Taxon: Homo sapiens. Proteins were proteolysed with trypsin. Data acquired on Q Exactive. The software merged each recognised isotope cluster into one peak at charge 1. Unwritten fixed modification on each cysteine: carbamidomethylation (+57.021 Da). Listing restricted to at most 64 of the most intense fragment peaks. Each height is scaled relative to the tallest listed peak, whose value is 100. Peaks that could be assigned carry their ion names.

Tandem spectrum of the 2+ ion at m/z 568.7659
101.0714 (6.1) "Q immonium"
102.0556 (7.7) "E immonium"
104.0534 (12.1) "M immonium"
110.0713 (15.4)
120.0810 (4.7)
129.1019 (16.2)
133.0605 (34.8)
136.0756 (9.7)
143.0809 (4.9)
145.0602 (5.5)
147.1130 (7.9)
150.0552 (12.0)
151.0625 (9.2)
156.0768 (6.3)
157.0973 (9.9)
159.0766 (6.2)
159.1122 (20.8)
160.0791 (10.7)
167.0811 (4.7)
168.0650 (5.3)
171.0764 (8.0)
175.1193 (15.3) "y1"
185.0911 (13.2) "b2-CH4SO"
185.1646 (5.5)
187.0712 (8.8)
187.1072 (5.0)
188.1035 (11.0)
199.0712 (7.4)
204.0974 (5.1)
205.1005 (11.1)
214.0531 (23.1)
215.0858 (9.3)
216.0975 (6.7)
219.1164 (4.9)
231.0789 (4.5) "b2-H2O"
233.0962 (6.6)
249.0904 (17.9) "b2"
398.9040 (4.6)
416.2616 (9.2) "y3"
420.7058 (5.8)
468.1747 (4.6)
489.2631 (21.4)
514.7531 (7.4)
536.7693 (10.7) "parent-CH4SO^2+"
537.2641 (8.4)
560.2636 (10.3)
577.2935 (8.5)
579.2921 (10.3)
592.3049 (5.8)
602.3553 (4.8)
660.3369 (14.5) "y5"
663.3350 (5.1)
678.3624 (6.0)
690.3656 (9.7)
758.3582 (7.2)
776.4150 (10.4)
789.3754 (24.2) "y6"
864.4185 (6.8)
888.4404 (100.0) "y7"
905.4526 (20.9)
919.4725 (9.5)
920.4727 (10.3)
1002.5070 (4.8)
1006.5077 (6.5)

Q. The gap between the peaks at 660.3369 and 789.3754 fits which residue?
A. The observed gap, 129.0385, agrees with the residue mass of glutamate (E), 129.0426.

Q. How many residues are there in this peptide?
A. A total of 9 residues.

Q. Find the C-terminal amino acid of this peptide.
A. Residue: arginine (R).

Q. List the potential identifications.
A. TM[Oxidation]VEEDLQR - 0.99

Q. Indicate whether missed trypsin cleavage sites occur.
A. No missed cleavages.

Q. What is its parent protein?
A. Golgin subfamily A member 3 (GOLGA3, Q08378), residues 664 to 672.

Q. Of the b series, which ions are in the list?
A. b2.

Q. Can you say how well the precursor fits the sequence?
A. The theoretical value, m/z 568.7662, yields a relative error of -0.6 ppm.